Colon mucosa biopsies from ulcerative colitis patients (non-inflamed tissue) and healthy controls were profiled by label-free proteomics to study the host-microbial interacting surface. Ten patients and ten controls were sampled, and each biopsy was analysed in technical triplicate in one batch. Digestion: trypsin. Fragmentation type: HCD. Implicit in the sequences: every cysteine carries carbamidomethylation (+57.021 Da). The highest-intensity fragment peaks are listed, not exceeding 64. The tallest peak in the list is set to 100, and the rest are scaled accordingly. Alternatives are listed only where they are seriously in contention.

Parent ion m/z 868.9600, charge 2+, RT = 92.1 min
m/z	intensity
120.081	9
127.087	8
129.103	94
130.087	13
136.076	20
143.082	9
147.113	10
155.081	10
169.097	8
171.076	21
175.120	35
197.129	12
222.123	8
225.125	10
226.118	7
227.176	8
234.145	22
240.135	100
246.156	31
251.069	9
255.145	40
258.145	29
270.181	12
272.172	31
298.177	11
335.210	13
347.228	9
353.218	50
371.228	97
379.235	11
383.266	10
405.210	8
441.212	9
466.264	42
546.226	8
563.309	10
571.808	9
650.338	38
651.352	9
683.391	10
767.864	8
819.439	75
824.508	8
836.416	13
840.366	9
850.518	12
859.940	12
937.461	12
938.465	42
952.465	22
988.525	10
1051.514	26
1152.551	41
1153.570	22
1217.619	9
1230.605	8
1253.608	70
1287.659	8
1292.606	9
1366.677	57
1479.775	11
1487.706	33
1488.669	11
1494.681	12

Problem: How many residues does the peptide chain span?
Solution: Residue count: 15.

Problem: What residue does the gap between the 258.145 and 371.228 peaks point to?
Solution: A gap of 113.083 fits leucine or isoleucine (L/I), residue mass 113.084.

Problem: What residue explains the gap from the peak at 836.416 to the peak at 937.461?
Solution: The observed gap, 101.045, agrees with the residue mass of threonine (T), 101.048.

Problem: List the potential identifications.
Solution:
#1 EKILTTNTWSSELSK - 99%

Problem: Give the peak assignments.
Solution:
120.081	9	?
127.087	8	?
129.103	94	y1-H2O
130.087	13	y1-NH3
136.076	20	?
143.082	9	?
147.113	10	y1
155.081	10	?
169.097	8	?
171.076	21	?
175.120	35	?
197.129	12	?
222.123	8	?
225.125	10	?
226.118	7	?
227.176	8	int IL
234.145	22	y2
240.135	100	b2-H2O
246.156	31	?
251.069	9	?
255.145	40	?
258.145	29	b2
270.181	12	?
272.172	31	?
298.177	11	?
335.210	13	?
347.228	9	y3
353.218	50	b3-H2O
371.228	97	b3
379.235	11	?
383.266	10	?
405.210	8	?
441.212	9	?
466.264	42	?
546.226	8	?
563.309	10	y5
571.808	9	?
650.338	38	y6
651.352	9	?
683.391	10	?
767.864	8	?
819.439	75	?
824.508	8	?
836.416	13	y7
840.366	9	?
850.518	12	?
859.940	12	precursor-H2O²⁺
937.461	12	y8
938.465	42	?
952.465	22	?
988.525	10	?
1051.514	26	y9
1152.551	41	y10
1153.570	22	?
1217.619	9	?
1230.605	8	?
1253.608	70	y11
1287.659	8	?
1292.606	9	?
1366.677	57	y12
1479.775	11	y13
1487.706	33	?
1488.669	11	?
1494.681	12	?

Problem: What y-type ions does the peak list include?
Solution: y1, y2, y3, y5, y6, y7, y8, y9, y10, y11, y12 and y13.